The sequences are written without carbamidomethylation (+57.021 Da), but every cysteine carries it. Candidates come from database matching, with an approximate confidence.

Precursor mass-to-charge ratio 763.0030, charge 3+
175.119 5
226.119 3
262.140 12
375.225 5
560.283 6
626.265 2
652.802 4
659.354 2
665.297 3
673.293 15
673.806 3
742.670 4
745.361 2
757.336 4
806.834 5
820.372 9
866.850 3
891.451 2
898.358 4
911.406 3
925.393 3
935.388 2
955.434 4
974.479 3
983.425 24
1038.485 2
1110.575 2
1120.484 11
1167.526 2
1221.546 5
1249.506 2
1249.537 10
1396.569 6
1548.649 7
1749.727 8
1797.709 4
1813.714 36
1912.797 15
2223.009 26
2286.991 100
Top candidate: TREGNDFYHEM[+15.9949]TDSNVLDK
ID confidence: 0.99
Modifications: oxidation on M11; Monoisotopic mass: 2285.9859 Da; Precursor error: +0.6 ppm; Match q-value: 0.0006; Protein: ATP synthase subunit beta (atpD, A0ABD0BT61); Residues: 184-202; Residues whose order the peaks leave open: T1-D6, T12-D13, S14-N15, D18-K19
Labelled peaks: y2 262.14; y3 375.23; y11 2+ 652.80; b6 673.29; precursor-NH3 3+ 757.34; b13 2+ 806.83; b7 820.37; y8 891.45; b15-H2O 2+ 898.36; a8 955.43; y9-CH4SO 974.48; b8 983.43; y9 1038.49; b9 1120.48; y10 1167.53; b10 1249.54; b11 1396.57; b13-CH4SO 1548.65; b15-CH4SO 1749.73; b15 1813.71; b16 1912.80

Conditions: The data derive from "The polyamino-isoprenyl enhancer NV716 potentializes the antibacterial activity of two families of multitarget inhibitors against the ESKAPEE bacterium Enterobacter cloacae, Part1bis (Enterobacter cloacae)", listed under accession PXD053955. Source organism: Enterobacter cloacae. The sample: strain: ATCC 23355; material: cell lysate; extract: streptavidin enrichment of click-labelled proteins. Digestion of the proteins employed trypsin. The instrument was Q Exactive Plus. Where isotope peaks gave a fragment's charge, it was converted to its singly charged m/z.